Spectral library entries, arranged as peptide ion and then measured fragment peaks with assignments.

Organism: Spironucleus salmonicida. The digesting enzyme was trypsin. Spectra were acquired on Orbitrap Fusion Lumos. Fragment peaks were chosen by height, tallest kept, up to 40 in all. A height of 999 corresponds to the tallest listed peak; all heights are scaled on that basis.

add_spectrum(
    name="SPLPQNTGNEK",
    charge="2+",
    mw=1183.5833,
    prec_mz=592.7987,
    productMz=[157.0970, 185.0918, 226.1180, 239.0946, 266.9973, 280.1649, 285.0092, 298.1755, 299.0606, 327.0152, 355.0692, 418.9944, 435.7003, 441.2092, 444.2140, 447.2191, 495.0567, 500.7557, 548.2662, 645.2849, 662.3081, 690.1259, 724.2906, 741.3145, 773.3412, 790.3693, 852.3824, 869.4138, 870.3953, 887.4204, 970.2377, 1000.5037],
    height=[95, 161, 17, 33, 11, 18, 77, 83, 44, 10, 230, 11, 19, 13, 235, 42, 13, 42, 34, 12, 110, 12, 15, 33, 41, 54, 19, 59, 54, 999, 18, 104],
    annotation=["a2", "b2", "internal PQ", "", "", "b3-H2O", "", "b3", "", "", "", "", "y8-NH3²⁺", "internal PQNT", "y8²⁺", "y4", "", "y9²⁺", "y5", "y6-NH3", "y6", "", "", "", "y7-NH3", "y7", "", "y8-H2O", "y8-NH3", "y8", "", "y9"]
)
Probability correct: 99%

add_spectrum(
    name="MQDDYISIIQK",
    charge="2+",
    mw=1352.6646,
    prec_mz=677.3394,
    productMz=[122.0805, 129.1020, 136.0751, 149.0736, 186.0863, 189.6450, 242.1491, 243.0786, 258.1436, 260.1055, 275.1693, 320.3990, 388.2540, 417.2446, 497.3508, 497.4348, 530.3269, 551.9333, 560.8596, 565.4246, 574.1801, 578.7600, 582.7893, 588.3668, 591.2360, 592.3891, 633.0564, 689.3085, 701.4508, 702.3102, 712.4315, 776.4293, 864.5161, 890.8145, 974.8068, 974.9575, 1003.4792, 1094.5726],
    height=[131, 128, 229, 160, 106, 89, 105, 161, 198, 408, 152, 110, 521, 160, 132, 184, 476, 418, 183, 174, 999, 211, 157, 798, 181, 752, 160, 162, 145, 156, 170, 363, 178, 157, 176, 318, 163, 867],
    annotation=["", "y1-H2O", "imm(Y)", "", "", "", "", "b2-NH3", "y2-NH3", "b2", "y2", "", "y3", "", "", "", "", "", "", "", "", "", "", "y5", "", "", "", "", "y6", "", "", "", "y7", "", "", "", "", "y9"]
)
Probability correct: 99%

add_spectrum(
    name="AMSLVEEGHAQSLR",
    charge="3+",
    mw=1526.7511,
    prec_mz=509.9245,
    productMz=[122.0810, 127.0863, 129.1019, 136.0753, 169.0969, 173.1281, 175.0895, 175.1185, 186.1232, 201.0865, 201.1228, 203.0842, 229.1175, 384.7078, 491.2574, 503.2926, 504.7441, 513.7493, 563.2839, 574.3286, 604.3392, 611.3221, 645.4025, 663.3417, 667.8270, 668.3358, 711.3876, 716.4364, 717.4256, 768.4069, 805.3422, 847.4818, 897.4500, 914.3928, 970.9200, 971.0121, 1026.4937, 1125.5608, 1564.9683, 1565.2235],
    height=[636, 471, 227, 69, 68, 218, 410, 244, 531, 70, 344, 104, 86, 69, 311, 178, 300, 84, 650, 279, 282, 104, 200, 272, 91, 96, 214, 273, 311, 304, 999, 193, 320, 297, 73, 85, 370, 92, 82, 92],
    annotation=["", "", "", "", "", "", "a2", "y1", "", "", "", "b2", "", "y7²⁺", "", "y4", "y9-H2O²⁺", "y9²⁺", "y10²⁺", "y5", "", "", "", "y12²⁺", "", "", "y6", "", "", "y7", "", "", "y8", "", "", "", "y9", "y10", "", ""]
)
Probability correct: 99%